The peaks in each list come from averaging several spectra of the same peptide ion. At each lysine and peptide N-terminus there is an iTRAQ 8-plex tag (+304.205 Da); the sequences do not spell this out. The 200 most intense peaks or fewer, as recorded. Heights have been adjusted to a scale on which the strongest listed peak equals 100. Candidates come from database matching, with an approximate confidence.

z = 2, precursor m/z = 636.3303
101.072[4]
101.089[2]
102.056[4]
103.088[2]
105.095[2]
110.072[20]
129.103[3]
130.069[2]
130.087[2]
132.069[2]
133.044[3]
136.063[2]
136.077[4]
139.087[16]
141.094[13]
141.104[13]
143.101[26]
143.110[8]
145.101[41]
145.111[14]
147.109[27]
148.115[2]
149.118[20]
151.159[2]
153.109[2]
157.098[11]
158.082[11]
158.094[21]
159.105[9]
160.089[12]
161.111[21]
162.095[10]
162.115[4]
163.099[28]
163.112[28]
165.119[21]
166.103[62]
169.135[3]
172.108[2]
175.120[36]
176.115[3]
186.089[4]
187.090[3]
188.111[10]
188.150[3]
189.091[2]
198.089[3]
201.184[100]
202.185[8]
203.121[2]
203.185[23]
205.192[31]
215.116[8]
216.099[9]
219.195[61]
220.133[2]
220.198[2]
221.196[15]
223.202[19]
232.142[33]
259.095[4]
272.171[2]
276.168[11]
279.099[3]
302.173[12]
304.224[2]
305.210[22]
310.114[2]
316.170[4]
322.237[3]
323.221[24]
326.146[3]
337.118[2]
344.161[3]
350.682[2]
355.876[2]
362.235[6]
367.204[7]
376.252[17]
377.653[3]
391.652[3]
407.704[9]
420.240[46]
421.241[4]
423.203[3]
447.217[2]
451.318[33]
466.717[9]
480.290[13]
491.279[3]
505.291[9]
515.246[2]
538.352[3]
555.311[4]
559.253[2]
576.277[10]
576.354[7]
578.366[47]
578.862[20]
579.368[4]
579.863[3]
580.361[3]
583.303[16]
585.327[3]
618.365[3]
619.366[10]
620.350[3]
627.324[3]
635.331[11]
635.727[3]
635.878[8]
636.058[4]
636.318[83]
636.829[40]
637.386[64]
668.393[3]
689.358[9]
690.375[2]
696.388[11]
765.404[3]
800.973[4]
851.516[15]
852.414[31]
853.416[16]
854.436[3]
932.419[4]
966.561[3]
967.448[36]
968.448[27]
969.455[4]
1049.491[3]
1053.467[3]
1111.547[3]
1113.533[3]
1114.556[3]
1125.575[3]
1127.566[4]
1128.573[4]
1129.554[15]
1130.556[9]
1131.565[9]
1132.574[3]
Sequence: DYISQEGR
Reliability: 99%
PTMs: only the fixed ones | Intensity explained: 17% | From protein: Endoglucanase (bcsZ, P37651) | Species: Escherichia coli
Ions assigned: 175.120 y1, 232.142 y2, 576.277 y5, 689.358 y6, 852.414 y7, 420.240 b1, 583.303 b2, 696.388 b3, 158.094 y1-NH3, 215.116 y2-NH3, 344.161 y3-NH3, 559.253 y5-NH3, 765.404 b4-H2O, 555.311 a2, 668.393 a3, 627.324 precursor-H2O^2+, 101.072 imm Q, 102.056 imm E, 136.077 imm Y, 305.210 intact tag, 421.241 b1 isotope, 853.416 y7 isotope

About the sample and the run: Sample organism: Escherichia coli. For these spectra the fragmentation method was HCD.